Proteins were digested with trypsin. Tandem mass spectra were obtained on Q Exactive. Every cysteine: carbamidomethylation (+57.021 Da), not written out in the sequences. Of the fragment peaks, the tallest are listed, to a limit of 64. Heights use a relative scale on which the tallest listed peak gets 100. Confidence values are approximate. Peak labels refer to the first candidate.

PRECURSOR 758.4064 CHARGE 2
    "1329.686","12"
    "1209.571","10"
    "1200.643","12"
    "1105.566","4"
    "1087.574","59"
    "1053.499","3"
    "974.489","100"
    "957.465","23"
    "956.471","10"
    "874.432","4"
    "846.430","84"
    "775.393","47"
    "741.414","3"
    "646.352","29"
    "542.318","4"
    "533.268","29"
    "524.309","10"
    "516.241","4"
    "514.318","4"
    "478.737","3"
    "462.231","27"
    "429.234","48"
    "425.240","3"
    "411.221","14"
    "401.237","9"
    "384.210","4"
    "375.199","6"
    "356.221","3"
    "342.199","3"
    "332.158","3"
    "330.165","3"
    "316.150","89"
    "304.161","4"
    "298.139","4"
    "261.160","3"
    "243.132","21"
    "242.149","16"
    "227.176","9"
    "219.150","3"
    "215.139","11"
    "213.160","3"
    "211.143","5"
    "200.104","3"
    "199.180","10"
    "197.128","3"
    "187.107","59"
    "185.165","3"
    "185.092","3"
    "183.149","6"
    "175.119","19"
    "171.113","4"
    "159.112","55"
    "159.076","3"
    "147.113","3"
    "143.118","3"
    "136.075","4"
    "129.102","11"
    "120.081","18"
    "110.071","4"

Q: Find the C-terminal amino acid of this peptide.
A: Residue: arginine (R).

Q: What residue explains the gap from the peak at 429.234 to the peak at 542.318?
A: The two peaks differ by 113.084; this matches leucine or isoleucine (L/I), residue mass 113.084.

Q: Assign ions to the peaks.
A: {"y9": 974.489, "b3": 316.150, "y8": 846.430, "y10": 1087.574, "b2": 187.107, "a2": 159.112, "b4": 429.234, "y7": 775.393, "y6": 646.352, "y5": 533.268, "y4": 462.231, "y9-NH3": 957.465, "int. EL": 243.132, "y1": 175.119, "int. LQ": 242.149, "b4-H2O": 411.221, "int. EL-CO": 215.139, "y9-H2O": 956.471, "int. LL-CO": 199.180, "b5-H2O": 524.309, "int. LL": 227.176, "a4": 401.237, "y3": 375.199, "b5": 542.318, "y5-NH3": 516.241, "y2": 304.161, "b3-H2O": 298.139, "int. VEL": 342.199, "int. AS": 159.076, "int. ELL": 356.221, "b7": 741.414, "int. QA": 200.104}

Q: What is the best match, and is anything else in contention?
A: SVELLQAELASAER
Reliability: firm, 99%
Lower-ranked matches: nothing close

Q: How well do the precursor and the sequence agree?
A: The theoretical m/z is 758.4043, which gives an error of +2.8 ppm.

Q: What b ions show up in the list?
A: b2, b3, b4, b5 and b7.